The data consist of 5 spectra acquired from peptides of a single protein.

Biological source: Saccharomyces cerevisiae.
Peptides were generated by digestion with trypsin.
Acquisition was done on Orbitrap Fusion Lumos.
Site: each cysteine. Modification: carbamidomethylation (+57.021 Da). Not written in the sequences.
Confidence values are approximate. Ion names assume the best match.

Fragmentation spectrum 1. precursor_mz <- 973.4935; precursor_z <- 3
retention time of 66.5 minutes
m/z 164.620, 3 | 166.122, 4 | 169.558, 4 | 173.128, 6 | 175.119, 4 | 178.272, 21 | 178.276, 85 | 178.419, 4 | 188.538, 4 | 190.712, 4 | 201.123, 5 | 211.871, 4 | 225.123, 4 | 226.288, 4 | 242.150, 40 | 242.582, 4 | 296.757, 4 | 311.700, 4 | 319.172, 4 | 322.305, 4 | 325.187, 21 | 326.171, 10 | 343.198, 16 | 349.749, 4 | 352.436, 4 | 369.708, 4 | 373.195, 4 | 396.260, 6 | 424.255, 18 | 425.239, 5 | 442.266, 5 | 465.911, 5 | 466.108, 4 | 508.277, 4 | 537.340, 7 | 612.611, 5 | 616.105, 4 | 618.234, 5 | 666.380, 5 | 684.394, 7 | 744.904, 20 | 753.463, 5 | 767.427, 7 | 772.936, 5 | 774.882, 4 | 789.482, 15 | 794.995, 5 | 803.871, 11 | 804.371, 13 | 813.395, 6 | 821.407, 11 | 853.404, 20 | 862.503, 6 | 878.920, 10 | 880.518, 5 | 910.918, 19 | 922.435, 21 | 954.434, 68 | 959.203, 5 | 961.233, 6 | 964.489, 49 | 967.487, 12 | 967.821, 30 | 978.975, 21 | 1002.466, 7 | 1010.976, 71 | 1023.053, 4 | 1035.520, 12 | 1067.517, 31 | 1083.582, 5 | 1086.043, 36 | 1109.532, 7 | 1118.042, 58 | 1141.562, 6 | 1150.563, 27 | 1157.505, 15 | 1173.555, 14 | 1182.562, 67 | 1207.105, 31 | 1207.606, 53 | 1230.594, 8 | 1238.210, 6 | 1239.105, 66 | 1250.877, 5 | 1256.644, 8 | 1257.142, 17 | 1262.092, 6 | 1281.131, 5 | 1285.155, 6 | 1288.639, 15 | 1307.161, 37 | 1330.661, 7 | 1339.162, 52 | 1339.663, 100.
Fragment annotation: y_1 +R = 175.119 | y_13^2+ = 803.871 | y_14^2+ +V = 853.404 | y_15^2+ +D = 910.918 | y_16^2+ +S = 954.434 | y_17^2+ +L = 1010.976 | y_18^2+ +L = 1067.517 | y_19^2+ +T = 1118.042 | y_20^2+ +E = 1182.562 | y_21^2+ +L = 1239.105 | y_22^2+ +V = 1288.639 | y_23^2+ +T = 1339.162 | b_2 +LQ = 242.150 | b_3 +T = 343.198 | b_4 +V = 442.266 | b_6 +LE = 684.394 | b_19^2+ = 1083.582 | y_14-64^2+ = 821.407 | y_15-64^2+ = 878.920 | y_16-64^2+ = 922.435 | y_17-64^2+ = 978.975 | y_17-17^2+ = 1002.466 | y_18-64^2+ = 1035.520 | y_19-64^2+ = 1086.043 | y_19-17^2+ = 1109.532 | y_20-64^2+ = 1150.563 | y_20-18^2+ = 1173.555 | y_21-64^2+ = 1207.105 | y_21-17^2+ = 1230.594 | y_22-64^2+ = 1256.644 | y_23-64^2+ = 1307.161 | y_23-17^2+ = 1330.661 | b_2-17 = 225.123 | b_3-18 = 325.187 | b_3-17 = 326.171 | b_4-18 = 424.255 | b_4-17 = 425.239 | b_5-18 = 537.340 | b_6-18 = 666.380 | b_7-18 = 767.427 | b_8-18 = 880.518 | precursor-18^3+ = 967.487 | precursor-17^3+ = 967.821 | internal-TV-28 = 173.128 | internal-TV = 201.123 | y_13^2+ isotope = 804.371 | y_21-64^2+ isotope = 1207.606 | y_22-64^2+ isotope = 1257.142 | y_23^2+ isotope = 1339.663
Shortlist:
- LQTVLETLLSDVNQNQRNVNETM(+15.99)SR | 0.99

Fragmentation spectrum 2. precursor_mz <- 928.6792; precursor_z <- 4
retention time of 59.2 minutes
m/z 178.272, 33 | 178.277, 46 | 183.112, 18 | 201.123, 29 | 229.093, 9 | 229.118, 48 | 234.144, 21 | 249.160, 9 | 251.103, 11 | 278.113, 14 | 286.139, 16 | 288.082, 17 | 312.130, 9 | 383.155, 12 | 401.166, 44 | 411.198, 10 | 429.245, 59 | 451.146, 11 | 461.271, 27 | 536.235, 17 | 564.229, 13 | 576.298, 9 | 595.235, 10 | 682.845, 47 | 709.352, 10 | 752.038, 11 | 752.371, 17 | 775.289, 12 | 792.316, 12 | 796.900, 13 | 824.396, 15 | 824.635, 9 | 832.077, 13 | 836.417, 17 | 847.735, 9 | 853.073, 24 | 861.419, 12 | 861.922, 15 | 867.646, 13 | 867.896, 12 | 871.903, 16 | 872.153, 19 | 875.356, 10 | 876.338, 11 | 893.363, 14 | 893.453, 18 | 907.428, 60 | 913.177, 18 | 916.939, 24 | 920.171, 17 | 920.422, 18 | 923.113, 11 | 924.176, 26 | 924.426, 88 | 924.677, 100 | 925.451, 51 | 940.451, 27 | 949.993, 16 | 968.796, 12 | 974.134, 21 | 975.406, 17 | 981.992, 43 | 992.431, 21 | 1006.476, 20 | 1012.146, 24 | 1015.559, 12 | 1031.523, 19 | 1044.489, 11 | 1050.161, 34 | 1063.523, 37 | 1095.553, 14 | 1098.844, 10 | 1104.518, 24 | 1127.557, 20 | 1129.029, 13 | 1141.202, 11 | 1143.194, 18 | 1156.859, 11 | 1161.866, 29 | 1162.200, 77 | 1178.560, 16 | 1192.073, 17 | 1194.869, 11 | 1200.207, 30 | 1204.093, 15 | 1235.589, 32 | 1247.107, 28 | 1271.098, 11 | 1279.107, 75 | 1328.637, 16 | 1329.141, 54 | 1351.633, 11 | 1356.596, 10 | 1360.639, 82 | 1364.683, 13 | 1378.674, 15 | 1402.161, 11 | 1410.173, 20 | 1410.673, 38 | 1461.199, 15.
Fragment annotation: y_2 +SK = 234.144 | y_4 +QV = 461.271 | y_5 +D = 576.298 | y_7 +M(+15.99)I = 836.417 | y_11 = 1364.683 | y_11^2+ = 682.845 | y_13^2+ +LD = 796.900 | y_14^2+ +E = 861.419 | y_15^2+ +Q = 925.451 | y_16^2+ +I = 981.992 | y_17^2+ +Y = 1063.523 | y_17^3+ = 709.352 | y_18^2+ +Q = 1127.557 | y_18^3+ = 752.038 | y_19^2+ +E = 1192.073 | y_20^2+ +S = 1235.589 | y_21^2+ +S = 1279.107 | y_21^3+ = 853.073 | y_22^2+ +Y = 1360.639 | y_22^3+ = 907.428 | y_23^2+ +V = 1410.173 | y_23^3+ = 940.451 | y_24^3+ +T = 974.134 | y_25^3+ +N = 1012.146 | y_26^3+ +N = 1050.161 | y_27^3+ +Y = 1104.518 | y_29^3+ +GD = 1161.866 | y_30^3+ +D = 1200.207 | b_2 +LD = 229.118 | b_3 +G = 286.139 | b_4 +D = 401.166 | b_5 +Y = 564.229 | b_7 +NN = 792.316 | b_8 +T = 893.363 | b_9 +V = 992.431 | y_15-64^2+ = 893.453 | y_15-17^2+ = 916.939 | y_16-64^2+ = 949.993 | y_17-64^2+ = 1031.523 | y_18-64^2+ = 1095.553 | y_21-64^2+ = 1247.107 | y_22-64^2+ = 1328.637 | y_22-18^2+ = 1351.633 | b_4-18 = 383.155 | b_7-17 = 775.289 | b_8-18 = 875.356 | b_8-17 = 876.338 | b_9-17 = 975.406 | a_2 = 201.123 | a_5 = 536.235 | precursor-18^4+ = 924.176 | precursor-17^4+ = 924.426 | internal-NN = 229.093 | internal-YS = 251.103 | internal-YN = 278.113 | internal-DGD = 288.082 | internal-DGDY = 451.146 | y_18^3+ isotope = 752.371 | y_14^2+ isotope = 861.922 | precursor-17^4+ isotope = 924.677 | y_29^3+ isotope = 1162.200 | y_23^2+ isotope = 1410.673
Shortlist:
- LDGDYNNTVYSSEQYIQELDKREDM(+15.99)IDQVSK | 0.99

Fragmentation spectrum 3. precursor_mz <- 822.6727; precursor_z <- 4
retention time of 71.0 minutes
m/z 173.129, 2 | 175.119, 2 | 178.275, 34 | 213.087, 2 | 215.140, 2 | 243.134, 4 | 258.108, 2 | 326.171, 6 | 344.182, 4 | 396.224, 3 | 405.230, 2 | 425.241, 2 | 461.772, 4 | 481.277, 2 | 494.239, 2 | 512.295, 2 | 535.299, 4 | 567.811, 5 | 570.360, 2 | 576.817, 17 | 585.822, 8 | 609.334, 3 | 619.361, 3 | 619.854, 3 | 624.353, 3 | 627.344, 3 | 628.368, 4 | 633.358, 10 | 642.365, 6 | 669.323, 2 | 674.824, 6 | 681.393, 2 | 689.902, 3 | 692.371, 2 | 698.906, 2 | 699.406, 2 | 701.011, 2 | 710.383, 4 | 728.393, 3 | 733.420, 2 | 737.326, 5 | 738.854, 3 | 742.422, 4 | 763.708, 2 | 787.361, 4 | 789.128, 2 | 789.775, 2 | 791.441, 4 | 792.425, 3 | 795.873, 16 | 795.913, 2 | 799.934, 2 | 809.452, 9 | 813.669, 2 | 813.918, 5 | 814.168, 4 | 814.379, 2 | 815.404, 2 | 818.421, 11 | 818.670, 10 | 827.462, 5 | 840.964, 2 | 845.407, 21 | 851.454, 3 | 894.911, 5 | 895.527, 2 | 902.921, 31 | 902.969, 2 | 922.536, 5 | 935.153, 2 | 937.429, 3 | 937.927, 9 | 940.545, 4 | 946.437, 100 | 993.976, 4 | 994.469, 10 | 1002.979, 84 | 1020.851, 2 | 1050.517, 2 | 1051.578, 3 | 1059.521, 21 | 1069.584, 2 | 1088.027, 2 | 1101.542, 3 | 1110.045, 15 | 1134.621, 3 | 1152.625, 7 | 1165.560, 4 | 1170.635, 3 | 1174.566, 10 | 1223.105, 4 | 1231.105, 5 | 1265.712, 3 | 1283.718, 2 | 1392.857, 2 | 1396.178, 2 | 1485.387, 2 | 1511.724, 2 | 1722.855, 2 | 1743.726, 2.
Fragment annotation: y_1 +R = 175.119 | y_4 +TMS = 494.239 | y_6 +NE = 737.326 | y_11^2+ = 674.824 | y_12^2+ +Q = 738.854 | y_13^2+ +N = 795.873 | y_14^2+ +V = 845.407 | y_15^2+ +D = 902.921 | y_16^2+ +S = 946.437 | y_17^2+ +L = 1002.979 | y_18^2+ +L = 1059.521 | y_19^2+ +T = 1110.045 | y_20^2+ +E = 1174.566 | y_21^2+ +L = 1231.105 | b_2 +EQ = 258.108 | b_5 +KLQ = 627.344 | b_6 +T = 728.393 | b_7 +V = 827.462 | b_8 +L = 940.545 | b_9 +E = 1069.584 | b_9^2+ = 535.299 | b_10 +T = 1170.635 | b_10^2+ = 585.822 | b_11 +L = 1283.718 | b_11^2+ = 642.365 | b_12^2+ +L = 698.906 | b_13^2+ +S = 742.422 | b_14^2+ +D = 799.934 | y_13-17^2+ = 787.361 | y_16-18^2+ = 937.429 | y_16-17^2+ = 937.927 | y_17-18^2+ = 993.976 | y_17-17^2+ = 994.469 | y_18-18^2+ = 1050.517 | y_20-18^2+ = 1165.560 | b_4-18 = 481.277 | b_5-18 = 609.334 | b_6-18 = 710.383 | b_7-18 = 809.452 | b_7-18^2+ = 405.230 | b_8-18 = 922.536 | b_8-18^2+ = 461.772 | b_9-18 = 1051.578 | b_10-18 = 1152.625 | b_10-18^2+ = 576.817 | b_11-18 = 1265.712 | b_11-18^2+ = 633.358 | b_12-18^2+ = 689.902 | b_13-18^2+ = 733.420 | b_15-17^2+ = 840.964 | precursor-17^4+ = 818.421 | internal-TL = 215.140 | internal-LE = 243.134 | internal-LET-18 = 326.171 | internal-LET = 344.182 | b_12^2+ isotope = 699.406 | precursor-17^4+ isotope = 818.670
Shortlist:
- EQKLQTVLETLLSDVNQNQRNVNETMSR | 0.99

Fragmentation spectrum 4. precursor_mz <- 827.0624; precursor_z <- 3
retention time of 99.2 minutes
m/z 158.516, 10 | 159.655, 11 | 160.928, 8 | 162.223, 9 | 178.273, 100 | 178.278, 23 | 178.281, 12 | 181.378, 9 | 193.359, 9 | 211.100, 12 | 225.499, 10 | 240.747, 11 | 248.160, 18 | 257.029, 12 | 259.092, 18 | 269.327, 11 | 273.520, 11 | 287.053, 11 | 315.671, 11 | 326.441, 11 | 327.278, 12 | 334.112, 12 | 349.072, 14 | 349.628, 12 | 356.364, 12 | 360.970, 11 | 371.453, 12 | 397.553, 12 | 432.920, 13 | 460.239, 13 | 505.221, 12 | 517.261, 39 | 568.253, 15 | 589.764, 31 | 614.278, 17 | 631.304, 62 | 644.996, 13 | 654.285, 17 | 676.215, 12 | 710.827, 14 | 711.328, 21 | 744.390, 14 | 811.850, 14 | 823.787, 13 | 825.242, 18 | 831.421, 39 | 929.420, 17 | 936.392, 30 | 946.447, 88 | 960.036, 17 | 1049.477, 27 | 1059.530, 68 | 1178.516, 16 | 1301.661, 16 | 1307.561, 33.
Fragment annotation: y_2 +TK = 248.160 | y_4 +PD = 460.239 | y_5 +G = 517.261 | y_6 +N = 631.304 | y_7 +I = 744.390 | y_8 +S = 831.421 | y_9 +D = 946.447 | y_10 +I = 1059.530 | y_12 +EL = 1301.661 | b_8 = 936.392 | b_9 +I = 1049.477 | b_10 +E = 1178.516 | b_11 +E = 1307.561 | y_6-17 = 614.278 | y_9-17 = 929.420 | internal-EE = 259.092
Shortlist:
- QYSAIDEEIEELIDSINGPDTK | 0.99

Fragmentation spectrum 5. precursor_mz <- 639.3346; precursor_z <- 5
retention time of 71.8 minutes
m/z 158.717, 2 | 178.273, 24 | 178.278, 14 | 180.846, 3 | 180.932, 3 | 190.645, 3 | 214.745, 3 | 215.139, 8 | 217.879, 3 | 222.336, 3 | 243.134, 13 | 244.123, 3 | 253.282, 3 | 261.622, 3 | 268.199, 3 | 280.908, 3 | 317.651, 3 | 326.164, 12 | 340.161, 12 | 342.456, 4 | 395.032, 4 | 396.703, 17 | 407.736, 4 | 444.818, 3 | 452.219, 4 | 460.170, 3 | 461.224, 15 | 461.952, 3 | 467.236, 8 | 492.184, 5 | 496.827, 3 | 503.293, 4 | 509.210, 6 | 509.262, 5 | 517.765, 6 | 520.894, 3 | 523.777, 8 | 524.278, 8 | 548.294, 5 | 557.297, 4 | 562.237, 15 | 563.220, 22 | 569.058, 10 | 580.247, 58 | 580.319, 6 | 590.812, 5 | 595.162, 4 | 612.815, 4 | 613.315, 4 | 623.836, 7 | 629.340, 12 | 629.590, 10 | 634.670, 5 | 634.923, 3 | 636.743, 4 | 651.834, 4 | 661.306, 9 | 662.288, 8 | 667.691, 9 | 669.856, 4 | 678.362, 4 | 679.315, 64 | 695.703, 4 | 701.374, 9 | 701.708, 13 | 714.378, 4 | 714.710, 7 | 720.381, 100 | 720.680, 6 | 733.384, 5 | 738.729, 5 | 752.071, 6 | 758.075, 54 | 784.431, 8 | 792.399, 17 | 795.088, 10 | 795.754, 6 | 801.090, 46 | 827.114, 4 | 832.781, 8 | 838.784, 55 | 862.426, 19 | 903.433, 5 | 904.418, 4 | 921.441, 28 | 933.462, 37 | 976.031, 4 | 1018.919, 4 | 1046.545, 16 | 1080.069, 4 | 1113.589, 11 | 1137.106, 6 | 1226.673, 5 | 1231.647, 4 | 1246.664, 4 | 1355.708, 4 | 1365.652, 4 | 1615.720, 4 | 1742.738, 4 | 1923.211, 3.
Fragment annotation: y_4 = 503.293 | y_6 +ET = 733.384 | y_7 +E = 862.426 | y_8 +A = 933.462 | y_8^2+ = 467.236 | y_9 +I = 1046.545 | y_9^2+ = 523.777 | y_10^2+ +L = 580.319 | y_11 +S = 1246.664 | y_11^2+ = 623.836 | y_16^3+ = 634.670 | y_17^3+ +V = 667.691 | y_18^3+ +T = 701.374 | y_19^2+ +G = 1080.069 | y_19^3+ = 720.381 | y_20^3+ +L = 758.075 | y_21^3+ +E = 801.090 | y_22^3+ +L = 838.784 | b_4 = 509.210 | b_5 +A = 580.247 | b_6 +V = 679.315 | b_6^2+ = 340.161 | b_7 +L = 792.399 | b_7^2+ = 396.703 | b_8 +E = 921.441 | b_8^2+ = 461.224 | b_9^2+ +L = 517.765 | b_4-17 = 492.184 | b_5-18 = 562.237 | b_5-17 = 563.220 | b_6-18 = 661.306 | b_6-17 = 662.288 | b_8-18 = 903.433 | b_8-17 = 904.418 | b_8-18^2+ = 452.219 | internal-LE-28 = 215.139 | internal-LE = 243.134 | y_9^2+ isotope = 524.278 | y_18^3+ isotope = 701.708
Shortlist:
- QHENAVLELGTVQREIESLIAEETNNKK | 0.99

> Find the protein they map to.
Structural maintenance of chromosomes protein 3 (SMC3, P47037).

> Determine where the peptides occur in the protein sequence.
LDGDYNNTVYSSEQYIQELDKREDMIDQVSK (249-279), QYSAIDEEIEELIDSINGPDTK (434-455), EQKLQTVLETLLSDVNQNQRNVNETMSR (486-513), LQTVLETLLSDVNQNQRNVNETMSR (489-513), QHENAVLELGTVQREIESLIAEETNNKK (883-910).

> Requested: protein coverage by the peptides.
They cover 109 of 1230 residues (9%).